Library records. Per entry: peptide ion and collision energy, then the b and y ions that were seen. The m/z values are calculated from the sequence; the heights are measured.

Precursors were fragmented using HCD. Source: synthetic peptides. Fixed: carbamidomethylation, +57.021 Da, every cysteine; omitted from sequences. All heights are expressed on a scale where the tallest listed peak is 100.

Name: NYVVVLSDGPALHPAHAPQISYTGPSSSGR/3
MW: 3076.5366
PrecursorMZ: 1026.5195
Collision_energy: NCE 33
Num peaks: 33
136.073 10 immonium Y
175.119 7 y1
278.114 65 b2
377.182 100 b3
476.250 38 b4
575.319 9 b5
590.289 4 y6
647.311 12 y7
668.828 4 y13^2
748.358 8 y8
856.921 11 y17^2
890.462 7 b8
911.422 5 y9
925.451 10 y18^2
998.454 18 y10
1017.511 4 y20^2
1066.038 12 y21^2
1094.548 56 y22^2
1111.538 9 y11
1152.062 10 y23^2
1195.578 36 y24^2
1252.120 33 y25^2
1293.161 5 b25^2
1301.654 33 y26^2
1336.649 47 y13
1351.188 27 y27^2
1365.716 6 b13
1400.722 5 y28^2
1407.686 21 y14
1544.745 7 y15
1615.782 4 y16
1712.835 54 y17
1849.894 5 y18

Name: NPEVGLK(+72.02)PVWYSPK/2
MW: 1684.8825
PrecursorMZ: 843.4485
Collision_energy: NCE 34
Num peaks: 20
147.113 19 y1
212.103 71 b2
244.166 31 y2
331.198 34 y3
341.146 71 b3
440.214 11 b4
494.261 18 y4
497.235 10 b5
538.792 2 y8^2
610.320 6 b6
680.340 30 y5
779.409 4 y6
786.427 4 y13^2
810.436 6 b7
876.461 100 y7
1076.578 34 y8
1189.662 13 y9
1246.683 80 y10
1345.751 29 y11
1474.794 7 y12

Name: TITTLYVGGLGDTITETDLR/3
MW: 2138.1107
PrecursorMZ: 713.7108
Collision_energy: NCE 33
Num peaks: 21
175.119 18 y1
215.139 26 b2
288.203 59 y2
316.187 10 b3
367.688 2 y6^2
403.230 5 y3
417.234 4 b4
504.278 19 y4
530.318 3 b5
633.320 27 y5
693.382 4 b6
734.368 100 y6
847.452 24 y7
849.472 3 b8
906.493 3 b9
948.500 18 y8
1063.527 13 y9
1120.548 32 y10
1290.654 3 y12
1347.675 12 y13
1446.743 4 y14